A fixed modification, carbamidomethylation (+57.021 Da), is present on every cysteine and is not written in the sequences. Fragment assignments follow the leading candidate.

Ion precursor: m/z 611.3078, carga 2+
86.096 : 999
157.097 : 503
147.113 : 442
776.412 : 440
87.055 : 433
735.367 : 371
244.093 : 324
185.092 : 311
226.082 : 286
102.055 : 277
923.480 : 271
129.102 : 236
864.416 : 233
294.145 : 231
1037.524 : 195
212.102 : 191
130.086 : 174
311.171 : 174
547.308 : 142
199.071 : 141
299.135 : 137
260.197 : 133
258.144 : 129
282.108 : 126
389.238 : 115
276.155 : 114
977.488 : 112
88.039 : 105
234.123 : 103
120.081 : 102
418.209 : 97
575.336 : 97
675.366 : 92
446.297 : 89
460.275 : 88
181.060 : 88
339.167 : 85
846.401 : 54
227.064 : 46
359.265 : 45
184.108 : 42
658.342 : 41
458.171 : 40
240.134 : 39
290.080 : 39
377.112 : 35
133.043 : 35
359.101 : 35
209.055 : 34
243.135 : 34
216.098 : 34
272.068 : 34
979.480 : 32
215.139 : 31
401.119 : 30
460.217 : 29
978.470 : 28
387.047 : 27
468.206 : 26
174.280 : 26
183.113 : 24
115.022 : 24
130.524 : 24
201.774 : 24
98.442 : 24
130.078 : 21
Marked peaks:
  86.096 imm(L/I)
  87.055 imm(N)
  102.055 imm(E)
  120.081 imm(F)
  129.102 y1-H2O
  130.086 y1-NH3
  147.113 y1
  157.097 a2
  184.108 internal-PN-CO
  185.092 b2
  212.102 internal-PN
  215.139 internal-LE-CO
  216.098 internal-QS
  243.135 internal-LE
  258.144 y2-H2O
  276.155 y2
  282.108 b3-NH3
  299.135 b3
  389.238 y3
  460.217 internal-PNFT
  460.275 y4
  547.308 y5
  658.342 y6-NH3
  675.366 y6
  776.412 y7
  923.480 y8
  1037.524 y9
Possible peptides: {"SPNFTQSALEK": "99%"}
Formula: C53H84N14O19
Calculated monoisotopic mass: 1220.6037 Da
Explained intensity: 63%
Observed mass: 1220.601 Da
Likely co-fragmented peptide: ENIECESVLK (2+, m/z 610.80): b2 244.093, y2 260.197, y3 359.265, y4 446.297, y5 575.336, y6 735.367, y7 864.416

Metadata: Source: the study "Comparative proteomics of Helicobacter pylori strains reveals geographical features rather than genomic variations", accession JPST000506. Digestion was done with trypsin.